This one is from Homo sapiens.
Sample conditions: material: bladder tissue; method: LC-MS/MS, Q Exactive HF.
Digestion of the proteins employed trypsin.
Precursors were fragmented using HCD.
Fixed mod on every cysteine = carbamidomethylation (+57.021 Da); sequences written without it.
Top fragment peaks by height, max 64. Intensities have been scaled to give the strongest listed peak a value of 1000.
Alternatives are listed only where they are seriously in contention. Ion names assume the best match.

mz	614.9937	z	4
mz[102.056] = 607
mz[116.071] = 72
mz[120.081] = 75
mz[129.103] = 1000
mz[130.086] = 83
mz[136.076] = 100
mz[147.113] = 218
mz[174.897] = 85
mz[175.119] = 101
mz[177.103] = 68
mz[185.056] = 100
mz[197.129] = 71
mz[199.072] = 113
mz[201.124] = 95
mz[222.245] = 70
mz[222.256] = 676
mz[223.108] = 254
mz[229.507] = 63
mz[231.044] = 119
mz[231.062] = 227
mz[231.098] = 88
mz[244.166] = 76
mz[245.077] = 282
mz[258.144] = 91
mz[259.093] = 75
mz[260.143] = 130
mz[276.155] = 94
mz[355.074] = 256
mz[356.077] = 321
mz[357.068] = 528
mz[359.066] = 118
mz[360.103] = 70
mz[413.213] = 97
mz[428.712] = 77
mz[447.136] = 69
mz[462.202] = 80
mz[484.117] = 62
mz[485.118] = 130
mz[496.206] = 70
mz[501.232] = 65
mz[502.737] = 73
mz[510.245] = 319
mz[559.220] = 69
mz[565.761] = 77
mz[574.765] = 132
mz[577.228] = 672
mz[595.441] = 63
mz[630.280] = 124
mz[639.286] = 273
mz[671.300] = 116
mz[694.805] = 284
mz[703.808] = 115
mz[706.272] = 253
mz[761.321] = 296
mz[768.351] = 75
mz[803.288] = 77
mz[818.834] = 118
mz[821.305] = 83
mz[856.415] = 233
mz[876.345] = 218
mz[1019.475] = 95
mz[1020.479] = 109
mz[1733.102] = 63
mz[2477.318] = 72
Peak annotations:
- 147.113: y1
- 276.155: y2
- 413.213: y3
- 671.300: y5
- 856.415: y7
- 428.712: y7^2+
- 1019.475: y8
- 510.245: y8^2+
- 574.765: y9^2+
- 639.286: y10^2+
- 703.808: y11^2+
- 761.321: y12^2+
- 818.834: y13^2+
- 876.345: y14^2+
- 260.143: b2
- 462.202: b4
- 577.228: b5
- 706.272: b6
- 821.305: b7
- 129.103: y1-18
- 130.086: y1-17
- 258.144: y2-18
- 565.761: y9-18^2+
- 630.280: y10-18^2+
- 694.805: y11-18^2+
- 559.220: b5-18
- 803.288: b7-18
- 231.062: internal DD
- 231.098: internal EE-28
- 245.077: internal DE
- 259.093: internal EE
- 360.103: internal DDE
- 447.136: internal SDDE
- 102.056: Imm-E
- 136.076: Imm-Y
- 1020.479: y8 13C
Suggested sequence: KMSDDEDDDEEEYGKEEHEK
Estimated confidence: high, 99%
Not ruled out: none
Modifications: none
Precursor error: +0.5 ppm
Explained intensity: 64%
Protein match: Transcription elongation factor SPT6 (SUPT6H, Q7KZ85)
Order not shown by the fragments: K1-M2, S3-D4, G14-K15